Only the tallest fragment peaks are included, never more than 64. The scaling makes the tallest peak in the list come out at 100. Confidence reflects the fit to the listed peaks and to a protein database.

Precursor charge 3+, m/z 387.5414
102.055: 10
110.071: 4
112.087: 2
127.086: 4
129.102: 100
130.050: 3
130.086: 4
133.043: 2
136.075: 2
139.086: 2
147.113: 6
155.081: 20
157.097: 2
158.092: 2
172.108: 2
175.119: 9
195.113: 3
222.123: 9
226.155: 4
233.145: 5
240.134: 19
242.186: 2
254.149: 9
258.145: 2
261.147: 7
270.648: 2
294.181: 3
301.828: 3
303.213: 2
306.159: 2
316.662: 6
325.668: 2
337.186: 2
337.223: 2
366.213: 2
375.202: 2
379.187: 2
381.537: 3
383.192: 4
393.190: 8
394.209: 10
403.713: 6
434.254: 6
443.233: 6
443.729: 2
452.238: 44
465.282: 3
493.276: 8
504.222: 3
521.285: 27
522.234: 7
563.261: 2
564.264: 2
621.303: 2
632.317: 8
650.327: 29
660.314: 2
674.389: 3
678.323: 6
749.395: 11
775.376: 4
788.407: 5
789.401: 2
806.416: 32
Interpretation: EKPGVESMRK
Probability: 99%
Monoisotopic mass: 1159.6019 Da
Mass error: +0.4 ppm
Share of listed intensity explained: 81%
Protein's organism: Homo sapiens
Observed mass: 1159.602 Da
Order not shown by the fragments: E1-K2
Peak annotations:
102.055: 10 a(1)
110.071: 4 ?
112.087: 2 immonium R-NH3
127.086: 4 int PG-CO
129.102: 100 y(1)-H2O
130.050: 3 ?
130.086: 4 y(1)-NH3
133.043: 2 ?
136.075: 2 ?
139.086: 2 ?
147.113: 6 y(1)
155.081: 20 int PG
157.097: 2 int GV
158.092: 2 ?
172.108: 2 ?
175.119: 9 ?
195.113: 3 ?
222.123: 9 ?
226.155: 4 int KP
233.145: 5 ?
240.134: 19 b(2)-H2O
242.186: 2 ?
254.149: 9 int PGV
258.145: 2 b(2)
261.147: 7 y(4) 2+
270.648: 2 ?
294.181: 3 ?
301.828: 3 y(8) 3+
303.213: 2 y(2)
306.159: 2 ?
316.662: 6 y(5)-H2O 2+
325.668: 2 y(5) 2+
337.186: 2 b(3)-H2O
337.223: 2 ?
366.213: 2 ?
375.202: 2 y(6) 2+
379.187: 2 ?
381.537: 3 parent-H2O 3+
383.192: 4 int PGVE
393.190: 8 ?
394.209: 10 b(4)-H2O
403.713: 6 y(7) 2+
434.254: 6 y(3)
443.233: 6 y(8)-H2O 2+
443.729: 2 y(8)-NH3 2+
452.238: 44 y(8) 2+
465.282: 3 ?
493.276: 8 b(5)-H2O
504.222: 3 int ESMR
521.285: 27 y(4)
522.234: 7 ?
563.261: 2 ?
564.264: 2 ?
621.303: 2 ?
632.317: 8 y(5)-H2O
650.327: 29 y(5)
660.314: 2 ?
674.389: 3 ?
678.323: 6 ?
749.395: 11 y(6)
775.376: 4 ?
788.407: 5 y(7)-H2O
789.401: 2 ?
806.416: 32 y(7)

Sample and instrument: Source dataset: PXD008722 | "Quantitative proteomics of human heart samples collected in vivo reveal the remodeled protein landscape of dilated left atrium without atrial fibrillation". The sample analysed here came from Homo sapiens. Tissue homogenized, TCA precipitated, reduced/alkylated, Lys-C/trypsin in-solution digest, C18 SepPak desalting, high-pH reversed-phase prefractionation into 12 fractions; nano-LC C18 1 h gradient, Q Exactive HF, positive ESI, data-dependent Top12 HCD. Conditions of this sample: material: right atrium biopsy; clinical group: mitral valve regurgitation; fraction: 1. Enzyme used for proteolysis: trypsin. Fragmentation type: HCD.